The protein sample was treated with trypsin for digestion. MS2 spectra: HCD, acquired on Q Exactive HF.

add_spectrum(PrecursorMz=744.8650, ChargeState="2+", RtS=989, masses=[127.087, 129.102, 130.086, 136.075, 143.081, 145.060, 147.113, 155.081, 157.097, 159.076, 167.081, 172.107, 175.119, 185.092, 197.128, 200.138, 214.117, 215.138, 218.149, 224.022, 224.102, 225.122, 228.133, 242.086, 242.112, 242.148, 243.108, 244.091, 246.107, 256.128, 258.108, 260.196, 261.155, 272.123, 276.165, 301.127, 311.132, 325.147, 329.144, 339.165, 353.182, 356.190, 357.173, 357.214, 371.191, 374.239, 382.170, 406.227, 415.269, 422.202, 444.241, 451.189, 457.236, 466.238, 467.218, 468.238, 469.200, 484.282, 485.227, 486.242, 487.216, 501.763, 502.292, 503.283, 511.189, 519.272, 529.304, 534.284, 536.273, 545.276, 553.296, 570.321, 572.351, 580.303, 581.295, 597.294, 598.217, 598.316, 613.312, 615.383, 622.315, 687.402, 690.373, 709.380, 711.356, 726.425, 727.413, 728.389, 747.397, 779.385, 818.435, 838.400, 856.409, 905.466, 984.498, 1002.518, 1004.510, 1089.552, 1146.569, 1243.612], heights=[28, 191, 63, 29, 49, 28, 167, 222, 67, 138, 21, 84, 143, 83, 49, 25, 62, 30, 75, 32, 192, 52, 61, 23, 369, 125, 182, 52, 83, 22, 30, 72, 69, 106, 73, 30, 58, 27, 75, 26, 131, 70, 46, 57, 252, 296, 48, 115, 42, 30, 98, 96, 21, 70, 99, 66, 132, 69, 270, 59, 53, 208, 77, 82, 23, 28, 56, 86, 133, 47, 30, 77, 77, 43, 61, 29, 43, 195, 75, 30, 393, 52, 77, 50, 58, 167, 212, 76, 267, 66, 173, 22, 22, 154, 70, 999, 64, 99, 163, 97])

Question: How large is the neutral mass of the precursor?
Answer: 1487.715 Da, the result of (m/z minus 1.00728) times 2.

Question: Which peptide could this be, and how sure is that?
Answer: TGSPGSPSAGGVQSTAK (prob. 0.99)

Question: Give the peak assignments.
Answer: 129.102 [y1-H2O]; 130.086 [y1-NH3]; 147.113 [y1]; 159.076 [b2]; 200.138 [y2-H2O]; 214.117 [internal-GGV]; 218.149 [y2]; 224.102 [internal-GSP-H2O]; 242.112 [internal-GSP]; 246.107 [b3]; 256.128 [internal-PSA]; 272.123 [internal-SPS]; 325.147 [b4-H2O]; 329.144 [internal-SPGS]; 339.165 [internal-PGSP]; 382.170 [b5-H2O]; 406.227 [y4]; 469.200 [b6-H2O]; 487.216 [b6]; 501.763 [y11 2+]; 534.284 [y5]; 536.273 [y12-H2O 2+]; 545.276 [y12 2+]; 613.312 [y14-H2O 2+]; 622.315 [y14 2+]; 690.373 [y7]; 747.397 [y8]; 818.435 [y9]; 905.466 [y10]; 984.498 [y11-H2O]; 1002.518 [y11]; 1089.552 [y12]; 1146.569 [y13]; 1243.612 [y14]

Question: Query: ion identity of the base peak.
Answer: At m/z 1002.518 the ion is y11, which denotes the last 11 residues (PSAGGVQSTAK), charge 1+.

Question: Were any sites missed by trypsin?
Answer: Missed sites: 0.

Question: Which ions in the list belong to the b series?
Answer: b2, b3 and b6.

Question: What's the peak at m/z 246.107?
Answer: m/z 246.107 is assigned as b3, that is, the first 3 residues (TGS), charge 1+.